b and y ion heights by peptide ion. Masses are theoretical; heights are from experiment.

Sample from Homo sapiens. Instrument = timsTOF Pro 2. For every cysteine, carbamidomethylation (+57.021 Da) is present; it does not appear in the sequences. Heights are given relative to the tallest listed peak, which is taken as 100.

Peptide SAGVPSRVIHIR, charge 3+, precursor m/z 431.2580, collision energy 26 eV
<peaks>
216.098 (20) b3
288.203 (17) y2
397.261 (28) y6(2+)
425.262 (3) y3
440.777 (12) y7(2+)
489.304 (48) y8(2+)
499.251 (33) b6
538.346 (17) y4
538.838 (5) y9(2+)
567.349 (100) y10(2+)
602.867 (21) y11(2+)
637.414 (9) y5
655.352 (10) b7
880.548 (13) y7
977.600 (15) y8
</peaks>

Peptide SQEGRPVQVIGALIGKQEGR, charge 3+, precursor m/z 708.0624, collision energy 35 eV
<peaks>
337.683 (100) y6(2+)
441.725 (58) b8(2+)
489.242 (49) y4
491.259 (33) b9(2+)
547.801 (59) b10(2+)
558.263 (18) b5
576.312 (30) b11(2+)
611.831 (79) b12(2+)
617.337 (30) y5
620.872 (71) y12(2+)
668.373 (84) b13(2+)
674.358 (86) y6
787.442 (73) y7
882.443 (53) b8
900.526 (18) y8
946.023 (58) b18(2+)
971.563 (66) y9
981.511 (14) b9
1028.585 (30) y10
1094.595 (47) b10
1141.669 (52) y11
1240.737 (14) y12
1335.738 (55) b13
</peaks>

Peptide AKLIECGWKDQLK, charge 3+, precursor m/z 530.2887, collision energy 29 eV
<peaks>
388.255 (100) y3
437.743 (18) y7(2+)
503.282 (36) y4
582.279 (20) y9(2+)
631.377 (67) y5
638.821 (44) y10(2+)
695.363 (40) y11(2+)
715.381 (65) b6
874.478 (44) y7
1034.509 (20) y8
1163.551 (44) y9
1201.603 (76) b10
</peaks>

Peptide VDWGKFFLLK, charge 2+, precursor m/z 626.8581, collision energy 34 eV
<peaks>
260.197 (100) y2
458.203 (72) b4
520.349 (48) y4
667.418 (60) y5
795.513 (17) y6
852.534 (43) y7
</peaks>